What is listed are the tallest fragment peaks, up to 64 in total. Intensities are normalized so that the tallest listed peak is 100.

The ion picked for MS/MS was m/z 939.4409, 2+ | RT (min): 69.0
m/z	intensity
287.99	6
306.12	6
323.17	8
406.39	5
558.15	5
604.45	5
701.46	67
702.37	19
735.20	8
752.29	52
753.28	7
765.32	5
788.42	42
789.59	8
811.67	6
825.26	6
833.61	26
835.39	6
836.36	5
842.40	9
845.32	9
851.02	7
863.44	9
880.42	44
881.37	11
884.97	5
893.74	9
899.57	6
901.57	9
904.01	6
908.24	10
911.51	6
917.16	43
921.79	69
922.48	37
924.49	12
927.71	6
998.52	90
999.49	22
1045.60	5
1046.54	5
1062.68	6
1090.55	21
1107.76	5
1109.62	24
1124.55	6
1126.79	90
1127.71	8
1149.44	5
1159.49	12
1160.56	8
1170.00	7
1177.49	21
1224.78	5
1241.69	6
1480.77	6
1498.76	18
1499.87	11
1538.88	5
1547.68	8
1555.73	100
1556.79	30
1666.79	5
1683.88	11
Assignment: [Carbamidomethyl]-HQGPC[Carbamidomethyl]DQPLSPC[Carbamidomethyl]LGVR, 75%; else H[Carbamidomethyl]QGPC[Carbamidomethyl]DQPLSPC[Carbamidomethyl]LGVR, 15%
What each peak is, taking the likeliest candidate:
604.45  y5
701.46  y6
788.42  y7
901.57  y8
998.52  y9
1126.79  y10
1241.69  y11
1498.76  y13
1555.73  y14
1683.88  y15
842.40  y15++
323.17  b2
752.29  b6
880.42  b7
1090.55  b9
1177.49  b10
1547.68  b13
1109.62  y10-NH3
1224.78  y11-NH3
1480.77  y13-H2O
1538.88  y14-NH3
1666.79  y15-NH3
833.61  y15-H2O++
306.12  b2-NH3
735.20  b6-NH3
863.44  b7-NH3
1159.49  b10-H2O
702.37  y6 13C
753.28  b6 13C
789.59  y7 13C
881.37  b7 13C
999.49  y9 13C
1127.71  y10 13C
1499.87  y13 13C
1556.79  y14 13C

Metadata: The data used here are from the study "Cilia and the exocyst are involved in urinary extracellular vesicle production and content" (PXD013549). Organism(s): Canis lupus familiaris. Sample conditions: strain: MDCK; material: extracellular vesicles from conditioned medium; medium: MEM with 5% exosome-depleted FBS; extract: ultracentrifugation pellet, tryptic digest. enzyme=trypsin. Instrument of acquisition: LTQ Orbitrap Elite. Fragment m/z values are accurate only to about 0.5.